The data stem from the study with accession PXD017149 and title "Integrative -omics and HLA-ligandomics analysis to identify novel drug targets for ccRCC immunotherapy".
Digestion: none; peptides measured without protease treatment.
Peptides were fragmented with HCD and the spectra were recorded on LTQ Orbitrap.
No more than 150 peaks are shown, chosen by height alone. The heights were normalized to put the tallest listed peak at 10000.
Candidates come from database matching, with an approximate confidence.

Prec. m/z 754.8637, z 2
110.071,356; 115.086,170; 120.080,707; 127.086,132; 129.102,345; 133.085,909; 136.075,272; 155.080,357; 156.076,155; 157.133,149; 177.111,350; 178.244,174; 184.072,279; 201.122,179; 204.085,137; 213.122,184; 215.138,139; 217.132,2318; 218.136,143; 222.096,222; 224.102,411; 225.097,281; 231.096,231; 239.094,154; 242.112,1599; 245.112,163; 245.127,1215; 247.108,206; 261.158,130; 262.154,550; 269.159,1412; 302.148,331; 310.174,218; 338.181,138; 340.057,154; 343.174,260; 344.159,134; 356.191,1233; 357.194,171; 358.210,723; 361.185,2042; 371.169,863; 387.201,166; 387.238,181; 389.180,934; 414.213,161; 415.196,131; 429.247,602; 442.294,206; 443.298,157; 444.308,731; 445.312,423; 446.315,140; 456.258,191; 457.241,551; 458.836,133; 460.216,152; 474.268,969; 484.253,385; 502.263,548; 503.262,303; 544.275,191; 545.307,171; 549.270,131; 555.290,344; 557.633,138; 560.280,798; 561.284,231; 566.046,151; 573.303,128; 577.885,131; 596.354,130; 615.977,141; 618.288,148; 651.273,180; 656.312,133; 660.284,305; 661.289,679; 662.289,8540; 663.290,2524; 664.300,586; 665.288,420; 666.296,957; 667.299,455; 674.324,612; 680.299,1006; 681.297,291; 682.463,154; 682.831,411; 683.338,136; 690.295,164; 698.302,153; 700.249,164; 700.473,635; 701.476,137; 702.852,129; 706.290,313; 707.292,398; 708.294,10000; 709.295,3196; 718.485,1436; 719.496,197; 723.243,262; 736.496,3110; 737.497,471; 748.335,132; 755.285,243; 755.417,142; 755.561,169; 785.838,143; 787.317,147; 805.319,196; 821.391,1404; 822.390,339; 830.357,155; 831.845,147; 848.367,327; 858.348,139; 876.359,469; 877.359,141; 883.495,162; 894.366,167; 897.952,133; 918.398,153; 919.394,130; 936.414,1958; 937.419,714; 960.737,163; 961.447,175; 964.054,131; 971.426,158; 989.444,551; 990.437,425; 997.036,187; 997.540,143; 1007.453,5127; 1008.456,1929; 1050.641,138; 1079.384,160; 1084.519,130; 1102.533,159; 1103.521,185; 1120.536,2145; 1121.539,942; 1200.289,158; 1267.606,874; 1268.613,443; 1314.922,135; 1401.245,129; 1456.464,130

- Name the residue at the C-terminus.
  L/I = leucine or isoleucine.

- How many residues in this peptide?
  Its length is 14 residues.

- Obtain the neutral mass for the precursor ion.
  1507.713 Da, i.e. (m/z − 1.00728) × 2.

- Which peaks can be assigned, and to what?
  269.159 is y2+ +HL | 356.191 is y3+ +S | 560.280 is y5+ +GF | 674.324 is y6+ +N | 821.391 is y7+ +F | 936.414 is y8+ +D | 1007.453 is y9+ +A | 1120.536 is y10+ +L | 1267.606 is y11+ +F | 682.831 is y12++ +P | 242.112 is b3+ +SGP | 389.180 is b4+ +F | 502.263 is b5+ +L | 573.303 is b6+ +A | 338.181 is y3-H2O+ | 656.312 is y6-H2O+ | 918.398 is y8-H2O+ | 1102.533 is y10-H2O+ | 224.102 is b3-H2O+ | 371.169 is b4-H2O+ | 484.253 is b5-H2O+ | 555.290 is b6-H2O+ | 680.299 is b13-H2O++ | 361.185 is a4+ | 474.268 is a5+ | 545.307 is a6+ | 302.148 is internal-GPF | 358.210 is internal-PFL | 429.247 is internal-PFLA | 544.275 is internal-PFLAD | 110.071 is imm(H) | 120.080 is imm(F) | 357.194 is y3+ isotope | 503.262 is b5+ isotope | 561.284 is y5+ isotope | 683.338 is y12++ isotope | 822.390 is y7+ isotope | 919.394 is y8-H2O+ isotope | 937.419 is y8+ isotope | 1008.456 is y9+ isotope | 1121.539 is y10+ isotope | 1268.613 is y11+ isotope

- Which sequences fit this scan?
  SGPFLADFNGFSHL [0.99]

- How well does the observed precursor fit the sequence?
  From the calculated m/z, 754.8621, an error of +2.2 ppm follows.

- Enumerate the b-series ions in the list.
  b3, b4, b5 and b6.

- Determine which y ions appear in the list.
  y2, y3, y5, y6, y7, y8, y9, y10, y11 and y12.

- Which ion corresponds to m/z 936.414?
  m/z 936.414 is due to y8+, that is, the last 8 residues (DFNGFSHL), charge 1+.